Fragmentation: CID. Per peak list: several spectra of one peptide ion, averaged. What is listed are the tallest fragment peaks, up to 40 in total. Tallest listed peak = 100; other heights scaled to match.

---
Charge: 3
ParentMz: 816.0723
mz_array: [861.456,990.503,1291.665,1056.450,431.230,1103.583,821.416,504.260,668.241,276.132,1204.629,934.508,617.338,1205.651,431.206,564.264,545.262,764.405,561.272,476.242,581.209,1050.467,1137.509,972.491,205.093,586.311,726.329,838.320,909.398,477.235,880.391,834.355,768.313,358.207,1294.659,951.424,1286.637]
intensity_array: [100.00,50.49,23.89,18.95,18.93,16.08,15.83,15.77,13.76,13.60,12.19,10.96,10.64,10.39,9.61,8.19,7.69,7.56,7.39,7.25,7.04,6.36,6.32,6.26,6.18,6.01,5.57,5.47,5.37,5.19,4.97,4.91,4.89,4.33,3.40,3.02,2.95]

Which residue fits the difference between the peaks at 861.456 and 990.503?
The spacing comes out at 129.047. That corresponds to glutamate (E), residue mass 129.043.

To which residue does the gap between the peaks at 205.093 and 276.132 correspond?
That is a gap of 71.039, so it matches alanine (A) (residue mass 71.037).

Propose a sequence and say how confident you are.
GFALSSYSNEVSTIEPFLIDEK
Assignment confidence: confident

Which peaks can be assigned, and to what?
b2	205.093
b3	276.132
int. PFL	358.207
int. STIE	431.206
y7^2+	431.230
b5	476.242
y4	504.260
b6-18	545.262
int. PFLID	586.311
y5	617.338
b7	726.329
y6	764.405
y7	861.456
b9-18	909.398
y8-18	972.491
y8	990.503
b10	1056.450
y9	1103.583
b11-18	1137.509
y10	1204.629
y10 isotope	1205.651
y11	1291.665

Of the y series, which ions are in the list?
y4, y5, y6, y7, y8, y9, y10 and y11.

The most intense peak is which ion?
m/z 861.456 = y7; the last 7 residues (PFLIDEK), charge 1+.

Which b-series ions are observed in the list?
b2, b3, b5, b7 and b10.

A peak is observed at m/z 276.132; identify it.
The peak at m/z 276.132 comes from b3, that is, the first 3 residues (GFA), charge 1+.